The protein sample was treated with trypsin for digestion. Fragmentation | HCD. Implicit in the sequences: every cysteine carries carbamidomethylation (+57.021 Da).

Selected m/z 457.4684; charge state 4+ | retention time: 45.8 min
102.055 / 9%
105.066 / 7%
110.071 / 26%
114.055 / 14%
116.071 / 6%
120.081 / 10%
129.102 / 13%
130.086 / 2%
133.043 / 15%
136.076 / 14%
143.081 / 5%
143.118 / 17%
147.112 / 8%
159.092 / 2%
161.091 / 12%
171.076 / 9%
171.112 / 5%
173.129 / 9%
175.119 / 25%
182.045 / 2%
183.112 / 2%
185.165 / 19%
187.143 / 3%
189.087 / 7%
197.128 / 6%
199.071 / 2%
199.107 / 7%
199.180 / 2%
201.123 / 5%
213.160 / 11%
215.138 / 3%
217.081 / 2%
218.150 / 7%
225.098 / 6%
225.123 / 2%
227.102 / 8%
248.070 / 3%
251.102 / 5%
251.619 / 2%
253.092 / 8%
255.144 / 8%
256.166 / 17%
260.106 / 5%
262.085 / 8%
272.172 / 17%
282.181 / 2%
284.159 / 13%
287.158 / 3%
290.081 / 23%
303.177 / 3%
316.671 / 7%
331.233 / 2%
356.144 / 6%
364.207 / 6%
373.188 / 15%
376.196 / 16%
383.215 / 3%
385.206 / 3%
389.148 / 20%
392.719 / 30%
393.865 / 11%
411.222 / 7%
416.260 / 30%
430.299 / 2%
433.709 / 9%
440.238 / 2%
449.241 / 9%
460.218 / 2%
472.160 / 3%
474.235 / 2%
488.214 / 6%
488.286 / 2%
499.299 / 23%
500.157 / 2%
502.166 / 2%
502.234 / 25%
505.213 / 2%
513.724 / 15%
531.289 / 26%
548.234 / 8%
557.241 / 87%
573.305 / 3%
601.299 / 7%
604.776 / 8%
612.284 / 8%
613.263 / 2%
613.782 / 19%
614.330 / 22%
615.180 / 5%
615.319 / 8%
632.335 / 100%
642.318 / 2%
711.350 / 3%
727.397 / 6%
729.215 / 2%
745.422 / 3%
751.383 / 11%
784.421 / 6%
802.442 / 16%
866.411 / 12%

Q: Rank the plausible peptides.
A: {"IVCEVLSCDHN[+0.9840]GGLPR": "99%"}

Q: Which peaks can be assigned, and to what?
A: 102.055 is imm. E, 110.071 is imm. H, 133.043 is imm. C(cam), 175.119 is y1, 185.165 is a2, 213.160 is b2, 255.144 is y2-NH3, 272.172 is y2, 373.188 is b3, 376.196 is y7++, 389.148 is int. VCE, 433.709 is y8++, 474.235 is a4, 488.214 is int. VCEV, 499.299 is y5, 500.157 is int. SCDH, 502.234 is b4, 505.213 is y9-NH3++, 513.724 is y9++, 548.234 is y10-H2O++, 557.241 is y10++, 573.305 is a5, 601.299 is b5, 604.776 is y11-H2O++, 613.782 is y11++, 614.330 is y6, 751.383 is y7, 866.411 is y8

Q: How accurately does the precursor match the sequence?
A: That is an error of -0.3 ppm, since the calculated m/z is 457.4686.

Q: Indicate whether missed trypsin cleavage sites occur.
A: Count: 0.

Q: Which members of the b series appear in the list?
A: b2, b3, b4 and b5.

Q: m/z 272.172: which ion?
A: The ion y2 gives the peak at m/z 272.172; it corresponds to the last 2 residues (PR), charge 1+.